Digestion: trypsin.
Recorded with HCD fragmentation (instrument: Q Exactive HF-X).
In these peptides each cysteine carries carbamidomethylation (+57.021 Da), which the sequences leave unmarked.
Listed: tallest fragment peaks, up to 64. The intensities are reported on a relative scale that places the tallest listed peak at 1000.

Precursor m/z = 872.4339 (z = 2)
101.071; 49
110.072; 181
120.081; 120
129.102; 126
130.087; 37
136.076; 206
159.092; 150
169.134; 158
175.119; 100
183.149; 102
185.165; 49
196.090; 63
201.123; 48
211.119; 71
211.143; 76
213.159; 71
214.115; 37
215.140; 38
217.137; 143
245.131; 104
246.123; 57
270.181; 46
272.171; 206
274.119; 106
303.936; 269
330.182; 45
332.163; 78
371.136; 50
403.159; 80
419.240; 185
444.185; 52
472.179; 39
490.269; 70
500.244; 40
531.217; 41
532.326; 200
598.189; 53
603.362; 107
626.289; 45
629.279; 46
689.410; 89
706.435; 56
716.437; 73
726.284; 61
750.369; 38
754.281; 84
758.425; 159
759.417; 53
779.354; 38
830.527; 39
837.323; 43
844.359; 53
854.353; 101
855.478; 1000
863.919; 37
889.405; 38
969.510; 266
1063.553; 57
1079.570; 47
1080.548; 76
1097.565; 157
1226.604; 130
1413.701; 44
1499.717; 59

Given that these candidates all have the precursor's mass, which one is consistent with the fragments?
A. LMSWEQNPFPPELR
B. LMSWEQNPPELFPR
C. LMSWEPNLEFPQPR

Answer B: LMSWEQNPPELFPR. The b and y ions that match come to 10 for A, 13 for B and 8 for C.

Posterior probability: 0.99
Fragment annotation:
  101.071 immonium Q
  120.081 immonium F
  159.092 immonium W
  175.119 y1
  217.137 a2
  245.131 b2
  246.123 int(SW-CO)
  272.171 y2
  274.119 int(SW)
  332.163 b3
  403.159 int(SWE)
  419.240 y3
  444.185 int(WEQ)
  531.217 int(SWEQ)
  532.326 y4
  629.279 b5-H2O
  750.369 y12++
  758.425 y6
  855.478 y7
  863.919 prec-NH3++
  969.510 y8
  1079.570 y9-H2O
  1080.548 y9-NH3
  1097.565 y9
  1226.604 y10
  1499.717 y12